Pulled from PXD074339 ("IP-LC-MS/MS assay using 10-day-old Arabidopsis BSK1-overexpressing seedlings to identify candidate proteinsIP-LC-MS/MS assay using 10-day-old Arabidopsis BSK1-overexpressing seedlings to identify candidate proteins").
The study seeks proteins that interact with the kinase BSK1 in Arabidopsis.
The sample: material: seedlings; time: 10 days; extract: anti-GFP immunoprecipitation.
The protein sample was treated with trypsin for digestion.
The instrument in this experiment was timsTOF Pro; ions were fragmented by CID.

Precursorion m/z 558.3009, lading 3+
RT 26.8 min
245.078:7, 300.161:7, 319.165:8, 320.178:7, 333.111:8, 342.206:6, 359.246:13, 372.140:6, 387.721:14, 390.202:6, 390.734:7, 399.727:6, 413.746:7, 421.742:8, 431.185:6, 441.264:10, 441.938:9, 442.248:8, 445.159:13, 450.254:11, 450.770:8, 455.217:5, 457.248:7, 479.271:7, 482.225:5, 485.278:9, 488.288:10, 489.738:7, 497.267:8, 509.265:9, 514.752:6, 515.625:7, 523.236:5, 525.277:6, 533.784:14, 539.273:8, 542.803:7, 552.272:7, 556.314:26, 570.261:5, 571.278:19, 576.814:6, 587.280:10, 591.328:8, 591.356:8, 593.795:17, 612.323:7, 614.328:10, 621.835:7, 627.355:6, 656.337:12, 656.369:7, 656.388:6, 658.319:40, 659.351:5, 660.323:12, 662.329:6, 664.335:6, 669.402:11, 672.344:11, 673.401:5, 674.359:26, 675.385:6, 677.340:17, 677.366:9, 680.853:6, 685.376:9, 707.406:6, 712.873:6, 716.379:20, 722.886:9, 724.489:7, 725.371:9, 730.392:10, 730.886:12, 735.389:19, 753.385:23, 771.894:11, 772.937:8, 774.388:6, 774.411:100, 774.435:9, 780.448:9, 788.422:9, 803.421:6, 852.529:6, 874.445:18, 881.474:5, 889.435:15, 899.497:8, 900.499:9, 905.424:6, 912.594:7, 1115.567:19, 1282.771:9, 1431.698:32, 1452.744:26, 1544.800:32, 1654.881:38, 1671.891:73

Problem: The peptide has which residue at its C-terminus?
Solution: The residue is lysine (K).

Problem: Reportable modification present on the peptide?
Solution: None.

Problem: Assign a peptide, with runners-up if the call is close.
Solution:
1. KLADLDKDPSSIADGK (99%)

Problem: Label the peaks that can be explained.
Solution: {"y15": 1544.80, "y14": 1431.70, "b14-NH3": 1452.74, "b14²⁺": 735.39, "y7": 677.34, "y9": 889.44, "b10-NH3²⁺": 533.78, "y7-NH3": 660.32, "b8²⁺": 450.25, "y12-H2O²⁺": 614.33, "y5-H2O": 485.28, "b8 isotope": 900.50, "y10²⁺": 509.27, "y3": 319.17, "b8": 899.50, "b6": 656.37, "b6-NH3²⁺": 320.18, "y8": 774.39, "y4": 390.20, "y13²⁺": 680.85, "b11-H2O²⁺": 576.81, "y7-H2O": 659.35, "b8-H2O": 881.47}

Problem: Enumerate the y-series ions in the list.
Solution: y3, y4, y7, y8, y9, y10, y13, y14 and y15.